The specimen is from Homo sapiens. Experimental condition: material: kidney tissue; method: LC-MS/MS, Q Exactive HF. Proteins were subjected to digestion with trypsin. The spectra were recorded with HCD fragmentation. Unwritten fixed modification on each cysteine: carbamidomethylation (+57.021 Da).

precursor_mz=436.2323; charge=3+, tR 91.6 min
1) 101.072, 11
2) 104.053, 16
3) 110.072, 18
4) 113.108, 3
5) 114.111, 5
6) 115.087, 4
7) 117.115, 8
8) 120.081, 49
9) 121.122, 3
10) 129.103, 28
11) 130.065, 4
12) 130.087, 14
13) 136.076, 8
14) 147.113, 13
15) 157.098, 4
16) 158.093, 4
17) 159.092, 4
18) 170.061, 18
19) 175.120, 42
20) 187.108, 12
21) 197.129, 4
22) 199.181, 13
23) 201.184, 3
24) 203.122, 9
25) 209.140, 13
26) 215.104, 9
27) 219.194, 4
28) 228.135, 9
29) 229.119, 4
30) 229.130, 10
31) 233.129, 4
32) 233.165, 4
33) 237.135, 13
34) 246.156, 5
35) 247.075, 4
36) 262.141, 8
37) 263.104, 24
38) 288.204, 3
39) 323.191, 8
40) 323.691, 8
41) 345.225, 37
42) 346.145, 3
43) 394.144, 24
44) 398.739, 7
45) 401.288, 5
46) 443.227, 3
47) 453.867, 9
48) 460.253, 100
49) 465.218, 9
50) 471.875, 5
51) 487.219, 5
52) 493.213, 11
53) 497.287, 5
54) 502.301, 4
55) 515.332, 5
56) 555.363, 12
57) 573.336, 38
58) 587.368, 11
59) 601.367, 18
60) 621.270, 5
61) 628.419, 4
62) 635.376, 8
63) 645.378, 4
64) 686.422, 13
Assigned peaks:
- y1, 175.120
- y2, 246.156
- y3, 345.225
- y4, 460.253
- y5, 573.336
- y6, 686.422
- b2, 263.104
- b3, 394.144
- b4, 493.213
- b5, 621.270
- y1-NH3, 158.093
- y2-NH3, 229.130
- y4-NH3, 443.227
- y7-H2O^2+, 398.739
- a4, 465.218
- DV-CO internal, 187.108
- DV internal, 215.104
- VQ internal, 228.135
- ID internal, 229.119
- DM internal, 247.075
- DMV internal, 346.145
- imm. Q, 101.072
- imm. M, 104.053
- imm. F, 120.081
Proposed peptide: FDMVQLIDVAR
Assignment confidence: high, 99%
PTMs: none
Chemical formula: C58H95N15O17S
Cleavages seen: 9 of 10
Taxon: Homo sapiens
Precursor neutral mass: 1305.675 Da
Order taken from the database: F1-D2